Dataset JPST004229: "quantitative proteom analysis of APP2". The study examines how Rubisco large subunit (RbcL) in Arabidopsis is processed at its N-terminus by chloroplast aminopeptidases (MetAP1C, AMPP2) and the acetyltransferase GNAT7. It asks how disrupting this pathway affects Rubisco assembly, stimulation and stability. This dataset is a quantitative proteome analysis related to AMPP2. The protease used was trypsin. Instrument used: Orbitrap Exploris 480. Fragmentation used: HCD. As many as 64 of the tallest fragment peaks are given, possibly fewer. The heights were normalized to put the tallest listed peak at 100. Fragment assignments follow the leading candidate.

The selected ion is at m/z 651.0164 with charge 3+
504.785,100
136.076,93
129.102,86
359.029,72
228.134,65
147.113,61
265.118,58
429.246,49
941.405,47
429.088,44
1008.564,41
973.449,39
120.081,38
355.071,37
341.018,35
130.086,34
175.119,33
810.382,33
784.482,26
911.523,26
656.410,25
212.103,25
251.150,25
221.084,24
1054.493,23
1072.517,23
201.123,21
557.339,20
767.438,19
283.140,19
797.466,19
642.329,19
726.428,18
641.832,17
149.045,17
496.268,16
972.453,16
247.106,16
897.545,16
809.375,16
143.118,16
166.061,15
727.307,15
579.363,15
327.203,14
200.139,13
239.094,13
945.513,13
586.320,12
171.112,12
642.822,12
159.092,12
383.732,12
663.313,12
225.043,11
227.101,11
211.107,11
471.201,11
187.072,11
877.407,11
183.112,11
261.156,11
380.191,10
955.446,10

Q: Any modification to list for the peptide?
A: Yes, the peptide is modified: oxidation on M5.

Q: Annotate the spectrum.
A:
129.102  y_1-H2O
147.113  y_1
429.246  y_4
941.405  b_8
130.086  y_1-NH3
784.482  y_7
656.410  y_6
251.150  b_2
1054.493  b_9
557.339  y_5
767.438  y_7-NH3
283.140  int(PGQ)
897.545  y_8
727.307  b_6
663.313  b_6-CH4SO
471.201  b_8^2
877.407  b_8-CH4SO
380.191  b_3

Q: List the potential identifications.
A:
* LHEEM[Oxidation]AVDLIQVKPGQK	very strong